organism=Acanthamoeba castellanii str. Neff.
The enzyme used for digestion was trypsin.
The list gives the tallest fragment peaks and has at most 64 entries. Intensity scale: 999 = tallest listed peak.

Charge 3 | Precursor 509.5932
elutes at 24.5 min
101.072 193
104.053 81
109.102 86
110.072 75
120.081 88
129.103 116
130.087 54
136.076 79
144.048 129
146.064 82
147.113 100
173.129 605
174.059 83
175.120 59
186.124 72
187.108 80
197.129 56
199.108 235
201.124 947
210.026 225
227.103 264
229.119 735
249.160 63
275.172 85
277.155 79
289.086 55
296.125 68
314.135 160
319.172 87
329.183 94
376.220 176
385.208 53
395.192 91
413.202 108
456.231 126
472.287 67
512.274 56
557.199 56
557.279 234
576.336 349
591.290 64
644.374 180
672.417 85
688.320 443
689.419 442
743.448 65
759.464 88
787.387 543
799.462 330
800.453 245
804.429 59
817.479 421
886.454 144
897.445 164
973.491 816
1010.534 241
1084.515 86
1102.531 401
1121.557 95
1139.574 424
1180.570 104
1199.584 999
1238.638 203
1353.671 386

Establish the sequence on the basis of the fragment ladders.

Since the precursor at m/z 509.5932 has charge 3+, its neutral mass is 1525.758 Da.

Stepping through the y ions from the C-terminus, beginning from water plus a proton (19.018):
y1 175.120: +156.102 = R
y3 319.172: +144.052 = a gap that may be G + S (this step gives no order)
y4 456.231: +137.059 = H
y5 557.279: +101.048 = T
y6 688.320: +131.041 = M
y7 787.387: +99.067 = V
y8 886.454: +99.067 = V
y9 973.491: +87.037 = S
y10 1102.531: +129.040 = E
y11 1199.584: +97.053 = P
Delta mass, final y ion to intact peptide (MH+): 327.18 = a gap of unknown composition

Combined: [327.18 Da]PESVVMTH[144.052 Da]R. These steps give only the mass of each gap.

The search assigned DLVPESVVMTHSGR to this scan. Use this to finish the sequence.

DLV accounts for the 327.18 gap (calc. 327.179).
SG accounts for the 144.052 gap (calc. 144.053).
Calculated mass 1525.756 Da; observed 1525.758 Da.

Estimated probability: 0.99
Fragment ions: M immonium 104.05; H immonium 110.07; y1+ 175.12; internal SV 187.11; internal VP 197.13; internal PE-CO 199.11; a2+ 201.12; internal PE 227.10; b2+ 229.12; internal PES-H2O 296.13; internal PES 314.14; y3+ 319.17; internal VPES 413.20; y4+ 456.23; internal PESVV 512.27; y5+ 557.28; y11-H2O++ 591.29; y6+ 688.32; y7+ 787.39; y8+ 886.45; y9+ 973.49; y10-H2O+ 1084.52; y10+ 1102.53; y11+ 1199.58